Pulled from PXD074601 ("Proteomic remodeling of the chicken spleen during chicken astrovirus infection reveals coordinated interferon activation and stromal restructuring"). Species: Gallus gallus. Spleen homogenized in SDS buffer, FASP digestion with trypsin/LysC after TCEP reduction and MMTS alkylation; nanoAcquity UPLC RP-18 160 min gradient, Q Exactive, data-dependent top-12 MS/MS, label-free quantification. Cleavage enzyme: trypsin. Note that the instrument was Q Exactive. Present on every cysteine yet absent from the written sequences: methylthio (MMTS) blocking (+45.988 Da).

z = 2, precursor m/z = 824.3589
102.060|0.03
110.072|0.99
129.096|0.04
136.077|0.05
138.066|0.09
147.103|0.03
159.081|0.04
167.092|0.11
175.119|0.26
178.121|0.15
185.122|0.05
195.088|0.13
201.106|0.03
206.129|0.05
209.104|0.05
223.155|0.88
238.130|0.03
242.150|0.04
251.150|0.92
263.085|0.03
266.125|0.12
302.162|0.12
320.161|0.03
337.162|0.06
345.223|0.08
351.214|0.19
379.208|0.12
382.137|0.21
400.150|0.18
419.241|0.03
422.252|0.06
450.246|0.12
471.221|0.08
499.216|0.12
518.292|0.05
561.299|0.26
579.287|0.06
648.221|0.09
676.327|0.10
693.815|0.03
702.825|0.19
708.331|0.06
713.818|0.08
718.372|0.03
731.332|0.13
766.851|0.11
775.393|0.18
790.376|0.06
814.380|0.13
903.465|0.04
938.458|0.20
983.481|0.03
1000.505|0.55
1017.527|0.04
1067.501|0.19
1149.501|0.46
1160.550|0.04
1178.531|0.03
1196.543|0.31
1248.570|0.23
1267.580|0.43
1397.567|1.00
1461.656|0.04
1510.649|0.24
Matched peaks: 110.072 Imm-H | 175.119 y1 | 223.155 a2 | 251.150 b2 | 345.223 y3 | 382.137 b3-18 | 400.150 b3 | 471.221 a4 | 499.216 b4 | 561.299 y5 | 676.327 y6 | 790.376 y7 | 983.481 y9-17 | 1000.505 y9 | 1149.501 y10 | 1248.570 y11 | 1397.567 y12 | 1510.649 y13
Putative peptide: HLCVCPINDSEAVR (almost certain)
Modifications: only the fixed ones
Formula: C66H110N20O21S4
Intensity explained: 61%
Bond coverage: 10 of 13
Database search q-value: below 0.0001
Neutral mass: 1646.703 Da
Residues whose order the peaks leave open: P6-I7, S10-E11, A12-V13
Apparently also in the isolation window: IAGHAEEYGAETLER, charge 2, m/z 823.39; its peaks: 242.150 b3 | 379.208 b4 | 450.246 b5 | 518.292 y4 | 579.287 b6 | 708.331 b7 | 718.372 y6 | 775.393 y7 | 938.458 y8 | 1067.501 y9 | 1196.543 y10 | 1267.580 y11 | 1461.656 y13